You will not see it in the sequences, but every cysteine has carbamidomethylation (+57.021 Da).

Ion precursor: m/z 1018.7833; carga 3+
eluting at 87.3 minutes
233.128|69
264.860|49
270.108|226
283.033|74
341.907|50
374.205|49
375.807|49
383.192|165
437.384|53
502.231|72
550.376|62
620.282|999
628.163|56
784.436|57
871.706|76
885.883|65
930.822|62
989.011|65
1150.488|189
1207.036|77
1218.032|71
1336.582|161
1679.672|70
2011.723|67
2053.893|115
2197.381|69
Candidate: LPGDPYLEDDVAYNSEAERNADPCTSR, 0.60
Peak assignments:
233.128|69 (n/a)
264.860|49 (n/a)
270.108|226 (PGD internal)
283.033|74 (n/a)
341.907|50 (n/a)
374.205|49 (PYL internal)
375.807|49 (n/a)
383.192|165 (b4)
437.384|53 (n/a)
502.231|72 (n/a)
550.376|62 (n/a)
620.282|999 (y5)
628.163|56 (n/a)
784.436|57 (n/a)
871.706|76 (n/a)
885.883|65 (n/a)
930.822|62 (n/a)
989.011|65 (n/a)
1150.488|189 (n/a)
1207.036|77 (n/a)
1218.032|71 (b22^2)
1336.582|161 (y23^2)
1679.672|70 (n/a)
2011.723|67 (n/a)
2053.893|115 (n/a)
2197.381|69 (n/a)

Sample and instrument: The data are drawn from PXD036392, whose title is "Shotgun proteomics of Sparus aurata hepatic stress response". The sample is from Sparus aurata. Label-free shotgun proteomics of gilthead seabream liver to characterise the hepatic stress response. Three separate trials (overcrowding, repeated net handling with air exposure, and hypoxia) each compared a control group with a challenged group in triplicate tanks, with two fish sampled per tank. Sample details: material: liver; trial: net handling; time: 45 days. Cleaved with trypsin. Instrument | Q Exactive.